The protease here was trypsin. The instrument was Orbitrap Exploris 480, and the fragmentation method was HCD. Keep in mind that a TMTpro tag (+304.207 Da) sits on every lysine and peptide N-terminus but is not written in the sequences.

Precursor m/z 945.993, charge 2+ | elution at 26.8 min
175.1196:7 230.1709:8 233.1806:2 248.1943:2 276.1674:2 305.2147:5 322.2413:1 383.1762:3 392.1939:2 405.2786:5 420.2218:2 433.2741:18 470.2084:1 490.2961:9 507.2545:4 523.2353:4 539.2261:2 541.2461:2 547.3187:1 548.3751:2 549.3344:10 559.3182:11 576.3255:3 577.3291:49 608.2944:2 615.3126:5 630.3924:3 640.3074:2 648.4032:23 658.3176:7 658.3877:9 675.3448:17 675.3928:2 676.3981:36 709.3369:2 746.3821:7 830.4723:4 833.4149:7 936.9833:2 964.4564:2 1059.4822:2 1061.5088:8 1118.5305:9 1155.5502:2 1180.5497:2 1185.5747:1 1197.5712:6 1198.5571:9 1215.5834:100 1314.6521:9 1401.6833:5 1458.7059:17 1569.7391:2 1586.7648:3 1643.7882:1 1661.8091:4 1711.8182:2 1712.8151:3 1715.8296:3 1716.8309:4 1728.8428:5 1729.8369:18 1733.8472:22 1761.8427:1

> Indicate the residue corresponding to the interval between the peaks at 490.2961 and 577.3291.
The spacing comes out at 87.0330. That corresponds to serine (S), residue mass 87.0320.

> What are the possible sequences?
#1 QGSVPGPMSAPASGSTR (prob. 99%)

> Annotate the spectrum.
y1 = 175.12, y2 = 276.17, intact tag = 305.21, int. PGPM = 383.18, a1 = 405.28, y4 = 420.22, b1 = 433.27, int. PGPMS = 470.21, b2 = 490.30, y5 = 507.25, int. PGPMSA = 541.25, a3 = 549.33, b3-H2O = 559.32, b3 = 577.33, y13^2 = 608.29, a4 = 648.40, y7-NH3 = 658.32, b4-H2O = 658.39, y7 = 675.34, b4 = 676.40, y8 = 746.38, b6 = 830.47, y9 = 833.41, prec-H2O^2 = 936.98, y10 = 964.46, y11 = 1061.51, y12 = 1118.53, y13-H2O = 1197.57, y13-NH3 = 1198.56, y13 = 1215.58, y14 = 1314.65, y15 = 1401.68, y16 = 1458.71

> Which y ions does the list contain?
y1, y2, y4, y5, y7, y8, y9, y10, y11, y12, y13, y14, y15 and y16.

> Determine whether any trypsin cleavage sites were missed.
Missed cleavages: none.

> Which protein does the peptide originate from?
E3 ubiquitin-protein ligase TRIM47 (Trim47, Q8C0E3), residues 81 to 97.